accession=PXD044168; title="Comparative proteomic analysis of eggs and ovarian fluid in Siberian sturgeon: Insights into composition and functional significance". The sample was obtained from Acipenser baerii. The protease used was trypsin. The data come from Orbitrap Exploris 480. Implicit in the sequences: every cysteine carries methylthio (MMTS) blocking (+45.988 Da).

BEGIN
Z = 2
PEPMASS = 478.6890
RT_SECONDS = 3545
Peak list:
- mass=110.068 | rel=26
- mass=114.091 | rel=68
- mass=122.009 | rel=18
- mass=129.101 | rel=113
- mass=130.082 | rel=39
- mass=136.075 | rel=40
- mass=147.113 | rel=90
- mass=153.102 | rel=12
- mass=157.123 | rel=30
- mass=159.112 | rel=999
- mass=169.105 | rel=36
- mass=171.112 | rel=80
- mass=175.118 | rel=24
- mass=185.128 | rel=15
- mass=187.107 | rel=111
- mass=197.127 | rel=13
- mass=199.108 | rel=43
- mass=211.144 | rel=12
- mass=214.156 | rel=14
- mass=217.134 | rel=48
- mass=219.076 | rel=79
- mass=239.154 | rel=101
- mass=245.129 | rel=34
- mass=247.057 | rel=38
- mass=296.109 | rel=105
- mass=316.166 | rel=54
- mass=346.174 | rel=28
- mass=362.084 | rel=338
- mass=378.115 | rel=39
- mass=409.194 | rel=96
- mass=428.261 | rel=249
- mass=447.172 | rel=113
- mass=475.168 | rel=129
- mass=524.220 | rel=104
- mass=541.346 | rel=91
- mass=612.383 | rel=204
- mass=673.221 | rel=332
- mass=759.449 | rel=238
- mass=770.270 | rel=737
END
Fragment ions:
y1-H2O	129.10
y1	147.11
a2	159.11
b2	187.11
internal VP	197.13
internal PC	247.06
y2	296.11
internal PCD	362.08
internal CDL	378.12
y3	409.19
internal PCDL	475.17
y4	524.22
y5	673.22
y6	770.27
Best hit: SVPCDLCK - secure
Modifications: only the fixed ones | Monoisotopic mass: 955.3636 Da | Matched intensity: 66% | Backbone bonds with an ion: 6 of 7 | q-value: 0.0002 | Precursor neutral mass: 955.363 Da | Order taken from the database: S1-V2
Probable second peptide in the scan: TPFALPVGR, charge 2, m/z 479.28; its peaks: y1 175.12, b2 199.11, b3 346.17, y4 428.26, y5 541.35, y6 612.38, y7 759.45